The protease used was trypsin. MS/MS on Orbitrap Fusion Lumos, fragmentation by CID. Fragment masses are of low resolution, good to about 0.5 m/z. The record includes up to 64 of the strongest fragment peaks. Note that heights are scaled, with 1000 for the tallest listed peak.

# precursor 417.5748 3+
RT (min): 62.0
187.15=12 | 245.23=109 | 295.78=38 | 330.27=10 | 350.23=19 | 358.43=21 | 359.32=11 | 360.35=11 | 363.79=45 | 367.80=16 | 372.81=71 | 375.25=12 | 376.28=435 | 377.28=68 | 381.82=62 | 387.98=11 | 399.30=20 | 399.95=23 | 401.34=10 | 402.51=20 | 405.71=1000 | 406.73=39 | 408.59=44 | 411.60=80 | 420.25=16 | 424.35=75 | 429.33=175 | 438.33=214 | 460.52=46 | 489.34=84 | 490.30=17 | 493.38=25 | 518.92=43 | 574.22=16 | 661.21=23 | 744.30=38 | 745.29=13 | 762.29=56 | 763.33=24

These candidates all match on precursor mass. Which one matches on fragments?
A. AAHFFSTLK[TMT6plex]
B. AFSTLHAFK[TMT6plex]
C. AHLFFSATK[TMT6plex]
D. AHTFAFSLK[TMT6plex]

Choice A, AAHFFSTLK[TMT6plex]. Count the b and y ions that match: 9 for A, 3 for B, 3 for C and 6 for D.

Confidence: 95%
Assigned peaks: 245.23 y2²⁺, 295.78 y3²⁺, 376.28 y1, 377.28 y1 iso1, 381.82 b7²⁺, 429.33 b8-H2O²⁺, 438.33 b8²⁺, 489.34 y2, 490.30 y2 iso1, 661.21 b6, 744.30 b7-H2O, 745.29 b7-H2O iso1, 762.29 b7, 763.33 b7 iso1